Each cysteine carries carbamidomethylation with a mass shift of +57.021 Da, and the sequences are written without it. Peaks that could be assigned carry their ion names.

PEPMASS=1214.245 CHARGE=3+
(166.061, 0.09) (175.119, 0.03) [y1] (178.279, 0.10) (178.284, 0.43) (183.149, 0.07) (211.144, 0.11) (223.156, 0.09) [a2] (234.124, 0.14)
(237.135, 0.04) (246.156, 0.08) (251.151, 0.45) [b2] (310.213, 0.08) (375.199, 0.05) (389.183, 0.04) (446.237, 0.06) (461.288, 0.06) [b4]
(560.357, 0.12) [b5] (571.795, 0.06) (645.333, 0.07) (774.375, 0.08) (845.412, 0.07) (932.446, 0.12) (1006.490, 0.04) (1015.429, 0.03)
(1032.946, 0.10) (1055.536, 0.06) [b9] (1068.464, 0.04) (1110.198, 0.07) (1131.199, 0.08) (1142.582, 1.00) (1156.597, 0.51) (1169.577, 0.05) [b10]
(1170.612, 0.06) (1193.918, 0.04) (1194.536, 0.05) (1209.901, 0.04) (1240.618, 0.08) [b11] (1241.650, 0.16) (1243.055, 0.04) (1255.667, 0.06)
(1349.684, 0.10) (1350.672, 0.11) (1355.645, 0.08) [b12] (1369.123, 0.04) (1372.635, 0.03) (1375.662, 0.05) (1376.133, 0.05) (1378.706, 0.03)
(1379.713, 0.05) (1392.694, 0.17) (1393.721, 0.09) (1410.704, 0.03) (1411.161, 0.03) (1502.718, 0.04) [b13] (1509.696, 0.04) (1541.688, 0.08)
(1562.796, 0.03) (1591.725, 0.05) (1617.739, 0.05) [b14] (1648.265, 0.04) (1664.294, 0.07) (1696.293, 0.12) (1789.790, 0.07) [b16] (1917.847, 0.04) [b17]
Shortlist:
* LHPLVCTAYNADFDGDQMAVHVPLSVEAQAESR (very likely, 90%)
Chemical formula: C157H242N44O52S2
Bond coverage: 12 of 32
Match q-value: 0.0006
Order not fixed by the main ion series: L1-H2, P3-L4, C6-Y9, G15-D16, M18-S32

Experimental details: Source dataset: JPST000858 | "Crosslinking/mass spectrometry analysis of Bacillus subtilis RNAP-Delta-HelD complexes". Sample details: organism: Bacillus subtilis; material: purified RNA polymerase complex; genotype: RNAP from helD and rpoE (delta) deletion strain; treatment: HelD added; extract: SEC-enriched crosslinked peptides; fraction: SEC fraction 5. Digestion: trypsin. MS/MS acquired on Orbitrap Fusion Lumos.